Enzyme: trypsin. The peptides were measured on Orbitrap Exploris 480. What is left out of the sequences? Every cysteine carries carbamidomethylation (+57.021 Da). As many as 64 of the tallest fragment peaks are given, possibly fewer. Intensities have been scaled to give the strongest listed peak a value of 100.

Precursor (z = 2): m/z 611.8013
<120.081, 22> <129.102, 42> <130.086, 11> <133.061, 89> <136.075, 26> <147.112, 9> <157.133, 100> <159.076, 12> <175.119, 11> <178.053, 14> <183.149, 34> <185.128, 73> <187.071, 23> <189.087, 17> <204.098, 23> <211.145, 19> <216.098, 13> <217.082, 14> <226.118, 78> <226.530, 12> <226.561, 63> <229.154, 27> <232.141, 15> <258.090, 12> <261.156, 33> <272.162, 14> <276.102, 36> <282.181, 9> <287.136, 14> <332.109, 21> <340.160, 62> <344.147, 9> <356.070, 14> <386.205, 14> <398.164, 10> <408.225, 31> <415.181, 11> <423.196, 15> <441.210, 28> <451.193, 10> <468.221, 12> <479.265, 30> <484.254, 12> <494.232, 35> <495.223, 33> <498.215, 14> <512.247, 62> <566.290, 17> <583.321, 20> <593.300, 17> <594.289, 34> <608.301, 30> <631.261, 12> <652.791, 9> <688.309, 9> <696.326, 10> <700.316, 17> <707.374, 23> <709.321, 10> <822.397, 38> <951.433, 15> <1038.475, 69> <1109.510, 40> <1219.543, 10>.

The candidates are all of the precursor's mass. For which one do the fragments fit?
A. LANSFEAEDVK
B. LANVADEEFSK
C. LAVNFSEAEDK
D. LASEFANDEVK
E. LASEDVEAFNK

Answer: E (LASEDVEAFNK). Counting the matched b and y ions gives 5 for A, 4 for B, 4 for C, 7 for D and 12 for E.

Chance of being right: 0.99
Matched peaks: 120.081 [imm F], 129.102 [y1-H2O], 130.086 [y1-NH3], 147.112 [y1], 157.133 [a2], 185.128 [b2], 261.156 [y2], 272.162 [b3], 332.109 [SED internal], 344.147 [EDV internal], 408.225 [y3], 415.181 [DVEA internal], 479.265 [y4], 498.215 [b5-H2O], 608.301 [y5], 707.374 [y6], 822.397 [y7], 951.433 [y8], 1038.475 [y9], 1109.510 [y10]